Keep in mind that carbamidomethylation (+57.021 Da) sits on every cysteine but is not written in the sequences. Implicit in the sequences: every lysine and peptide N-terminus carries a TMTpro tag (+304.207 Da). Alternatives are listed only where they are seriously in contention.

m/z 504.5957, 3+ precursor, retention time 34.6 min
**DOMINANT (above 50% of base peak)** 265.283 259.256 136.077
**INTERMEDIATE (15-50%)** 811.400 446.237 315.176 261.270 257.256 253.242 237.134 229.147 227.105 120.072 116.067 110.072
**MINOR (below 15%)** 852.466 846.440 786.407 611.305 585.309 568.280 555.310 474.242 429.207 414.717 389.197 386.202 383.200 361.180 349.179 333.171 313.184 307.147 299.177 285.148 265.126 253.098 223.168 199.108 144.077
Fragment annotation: 349.18 = y3 | 446.24 = y4 | 414.72 = y7^2+ | 555.31 = b2 | 429.21 = y4-NH3 | 585.31 = y5-NH3 | 811.40 = y7-NH3 | 136.08 = imm. Y
Likeliest peptide: YSEPERPSSR
How sure: high, 90%
Also possible: n/a
PTMs: only the fixed ones
Precursor mass error: -3.2 ppm
Intensity explained: 22%
Bond coverage: 4 of 9
Precursor neutral mass: 1510.765 Da
Order taken from the database: Y1-S2, P4-R6, S8-R10

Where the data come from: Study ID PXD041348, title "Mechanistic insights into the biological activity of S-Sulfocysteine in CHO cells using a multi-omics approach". Derived from Cricetulus griseus. Sample details: run type: fraction series; strain: CHO-K1 GS; material: cells; extract: tryptic peptides, high pH reversed-phase fraction; fraction: fraction 1. Enzyme used for proteolysis: trypsin. The experiment used timsTOF Pro as its mass spectrometer.